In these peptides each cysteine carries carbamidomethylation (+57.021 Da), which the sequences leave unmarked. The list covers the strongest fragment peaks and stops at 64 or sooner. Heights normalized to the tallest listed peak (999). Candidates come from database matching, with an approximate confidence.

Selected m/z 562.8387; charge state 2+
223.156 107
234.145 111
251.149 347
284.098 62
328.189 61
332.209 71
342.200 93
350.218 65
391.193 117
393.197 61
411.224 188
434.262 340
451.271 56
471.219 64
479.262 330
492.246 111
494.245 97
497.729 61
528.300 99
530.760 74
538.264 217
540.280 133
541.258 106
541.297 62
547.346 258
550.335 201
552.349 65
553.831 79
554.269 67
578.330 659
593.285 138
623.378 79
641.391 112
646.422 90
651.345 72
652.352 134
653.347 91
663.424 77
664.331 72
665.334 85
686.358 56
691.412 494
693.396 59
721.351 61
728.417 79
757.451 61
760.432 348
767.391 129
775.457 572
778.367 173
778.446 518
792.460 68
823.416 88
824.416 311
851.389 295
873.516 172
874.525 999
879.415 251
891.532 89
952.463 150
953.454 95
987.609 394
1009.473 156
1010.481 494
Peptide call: HLVEVLSISK, probability 99%
Modifications: none | Chemical formula: C51H89N13O15 | Error: +2.4 ppm | Bond coverage: 8 of 9 | Neutral mass: 1123.663 Da
Ion assignments: 223.156 (a2), 234.145 (y2), 251.149 (b2), 328.189 (internal VEV), 332.209 (b3-H2O), 350.218 (b3), 434.262 (y4), 479.262 (b4), 547.346 (y5), 550.335 (a5), 553.831 (precursor-H2O^2+), 578.330 (b5), 663.424 (a6), 691.412 (b6), 757.451 (y7-H2O), 760.432 (b7-H2O), 775.457 (y7), 778.446 (b7), 873.516 (b8-H2O), 874.525 (y8), 891.532 (b8), 987.609 (y9)

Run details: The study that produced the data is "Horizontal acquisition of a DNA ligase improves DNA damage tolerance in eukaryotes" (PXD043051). The specimen is from Adineta vaga. Sample details: material: whole animal soluble protein extract. Peptides were produced with trypsin as the protease. For these measurements the instrument was timsTOF Pro.